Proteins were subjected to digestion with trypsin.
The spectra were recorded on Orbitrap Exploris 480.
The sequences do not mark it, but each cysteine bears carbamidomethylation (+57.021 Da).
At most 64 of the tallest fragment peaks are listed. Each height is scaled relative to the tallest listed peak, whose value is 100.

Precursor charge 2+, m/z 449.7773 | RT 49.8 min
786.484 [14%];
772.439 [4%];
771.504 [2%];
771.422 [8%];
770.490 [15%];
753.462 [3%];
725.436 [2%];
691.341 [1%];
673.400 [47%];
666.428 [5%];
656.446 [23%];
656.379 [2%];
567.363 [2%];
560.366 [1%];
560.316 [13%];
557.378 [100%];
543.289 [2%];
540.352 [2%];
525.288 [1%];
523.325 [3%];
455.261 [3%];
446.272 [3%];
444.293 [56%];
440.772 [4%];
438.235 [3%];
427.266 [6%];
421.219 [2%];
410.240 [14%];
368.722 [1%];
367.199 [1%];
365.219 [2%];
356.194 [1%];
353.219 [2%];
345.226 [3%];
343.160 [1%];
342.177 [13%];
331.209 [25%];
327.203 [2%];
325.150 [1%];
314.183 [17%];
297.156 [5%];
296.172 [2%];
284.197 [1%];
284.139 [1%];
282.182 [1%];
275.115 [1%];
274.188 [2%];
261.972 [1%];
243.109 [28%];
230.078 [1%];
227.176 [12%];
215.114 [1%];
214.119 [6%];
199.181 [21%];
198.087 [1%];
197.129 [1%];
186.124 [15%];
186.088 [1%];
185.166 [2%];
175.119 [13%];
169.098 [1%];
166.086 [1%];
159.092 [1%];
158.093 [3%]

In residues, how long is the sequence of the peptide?
9 residues in total.

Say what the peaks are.
175.119: y1 | 274.188: y2 | 331.209: y3 | 444.293: y4 | 557.378: y5 | 656.446: y6 | 770.490: y7 | 243.109: b3 | 342.177: b4 | 455.261: b5 | 158.093: y1-NH3 | 314.183: y3-NH3 | 427.266: y4-NH3 | 540.352: y5-NH3 | 753.462: y7-NH3 | 325.150: b4-NH3 | 438.235: b5-NH3 | 215.114: a3 | 440.772: precursor-H2O(2+) | 186.088: AN internal | 186.124: NV-CO internal | 199.181: IL-CO internal | 214.119: NV internal | 227.176: IL internal | 284.197: ILG internal | 327.203: NVI internal

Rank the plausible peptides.
GANVILGVR
Conf.: 99%
Close rivals: -

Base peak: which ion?
At m/z 557.378 the ion is y5, which denotes the last 5 residues (ILGVR), charge 1+.

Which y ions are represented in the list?
y1, y2, y3, y4, y5, y6 and y7.